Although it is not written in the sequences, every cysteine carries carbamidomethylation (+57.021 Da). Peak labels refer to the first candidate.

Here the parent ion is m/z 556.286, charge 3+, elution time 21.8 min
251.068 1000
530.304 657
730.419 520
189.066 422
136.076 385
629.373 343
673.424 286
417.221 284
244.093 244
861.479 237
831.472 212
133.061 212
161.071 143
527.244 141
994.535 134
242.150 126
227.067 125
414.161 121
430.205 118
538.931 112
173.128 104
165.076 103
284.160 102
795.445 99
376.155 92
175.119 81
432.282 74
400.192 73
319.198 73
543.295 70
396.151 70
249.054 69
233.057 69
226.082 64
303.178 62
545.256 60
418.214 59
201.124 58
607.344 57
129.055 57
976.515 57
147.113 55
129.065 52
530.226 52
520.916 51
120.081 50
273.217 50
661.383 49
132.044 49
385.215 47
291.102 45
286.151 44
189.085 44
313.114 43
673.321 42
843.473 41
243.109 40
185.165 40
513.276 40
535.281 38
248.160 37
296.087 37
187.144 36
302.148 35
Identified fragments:
175.12  y1
303.18  y2
417.22  y3
530.30  y4
629.37  y5
730.42  y6
831.47  y7
994.54  y8
244.09  b2
545.26  b5
673.32  b6
286.15  y2-NH3
400.19  y3-NH3
513.28  y4-NH3
976.52  y8-H2O
226.08  b2-H2O
227.07  b2-NH3
313.11  b3-H2O
414.16  b4-H2O
527.24  b5-H2O
173.13  int(TV-CO)
201.12  int(TV)
242.15  int(LQ)
243.11  int(NQ)
136.08  immonium Y
Proposed sequence: DQSTLQYTTVINQR
Estimated probability: 99%
Alternative assignments: -
Explained intensity: 48%
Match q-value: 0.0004

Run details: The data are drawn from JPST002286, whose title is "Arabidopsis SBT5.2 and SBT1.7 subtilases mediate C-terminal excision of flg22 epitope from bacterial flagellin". Conditions of this sample: organism: Arabidopsis thaliana; strain: Columbia; material: native 2D gel piece of submerged culture medium; genotype: wild type; medium: B5 liquid medium with 1% sucrose; extract: in-gel Lys-C/trypsin digest. Enzyme: trypsin. MS/MS on Q Exactive, fragmentation by HCD.